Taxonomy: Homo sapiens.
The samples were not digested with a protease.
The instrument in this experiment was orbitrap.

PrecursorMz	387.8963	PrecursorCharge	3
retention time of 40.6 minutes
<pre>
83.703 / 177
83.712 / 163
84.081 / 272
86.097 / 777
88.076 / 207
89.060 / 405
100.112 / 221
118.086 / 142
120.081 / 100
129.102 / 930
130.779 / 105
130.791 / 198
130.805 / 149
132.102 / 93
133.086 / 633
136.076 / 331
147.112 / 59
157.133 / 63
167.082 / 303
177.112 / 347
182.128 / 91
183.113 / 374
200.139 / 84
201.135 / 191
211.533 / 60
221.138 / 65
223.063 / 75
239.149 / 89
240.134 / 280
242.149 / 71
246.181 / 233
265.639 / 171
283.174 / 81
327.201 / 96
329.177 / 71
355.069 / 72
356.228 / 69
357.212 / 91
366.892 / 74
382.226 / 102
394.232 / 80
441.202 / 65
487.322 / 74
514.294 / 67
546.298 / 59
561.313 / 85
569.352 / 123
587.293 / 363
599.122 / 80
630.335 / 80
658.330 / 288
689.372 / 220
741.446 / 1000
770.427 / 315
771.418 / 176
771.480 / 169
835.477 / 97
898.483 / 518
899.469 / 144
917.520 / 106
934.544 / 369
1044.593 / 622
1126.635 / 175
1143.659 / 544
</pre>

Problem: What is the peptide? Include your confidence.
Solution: {"QVYRGALQKV": 0.99}

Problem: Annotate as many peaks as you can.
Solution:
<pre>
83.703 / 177 ?
83.712 / 163 ?
84.081 / 272 imm. K-17
86.097 / 777 imm. L/I
88.076 / 207 ?
89.060 / 405 ?
100.112 / 221 ?
118.086 / 142 y1
120.081 / 100 ?
129.102 / 930 ?
130.779 / 105 ?
130.791 / 198 ?
130.805 / 149 ?
132.102 / 93 ?
133.086 / 633 ?
136.076 / 331 imm. Y
147.112 / 59 ?
157.133 / 63 ?
167.082 / 303 ?
177.112 / 347 ?
182.128 / 91 ?
183.113 / 374 ?
200.139 / 84 a2
201.135 / 191 ?
211.533 / 60 ?
221.138 / 65 ?
223.063 / 75 ?
239.149 / 89 ?
240.134 / 280 ?
242.149 / 71 internal-GAL
246.181 / 233 y2
265.639 / 171 b4-17^2
283.174 / 81 ?
327.201 / 96 ?
329.177 / 71 b6-18^2
355.069 / 72 ?
356.228 / 69 y3-18
357.212 / 91 y3-17
366.892 / 74 ?
382.226 / 102 ?
394.232 / 80 ?
441.202 / 65 ?
487.322 / 74 y4
514.294 / 67 ?
546.298 / 59 ?
561.313 / 85 ?
569.352 / 123 ?
587.293 / 363 b5-17
599.122 / 80 ?
630.335 / 80 ?
658.330 / 288 b6-17
689.372 / 220 ?
741.446 / 1000 ?
770.427 / 315 b7-18
771.418 / 176 b7-17
771.480 / 169 y7
835.477 / 97 ?
898.483 / 518 b8-18
899.469 / 144 b8-17
917.520 / 106 y8-17
934.544 / 369 y8
1044.593 / 622 b9
1126.635 / 175 ?
1143.659 / 544 ?
</pre>

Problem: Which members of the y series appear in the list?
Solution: y1, y2, y4, y7 and y8.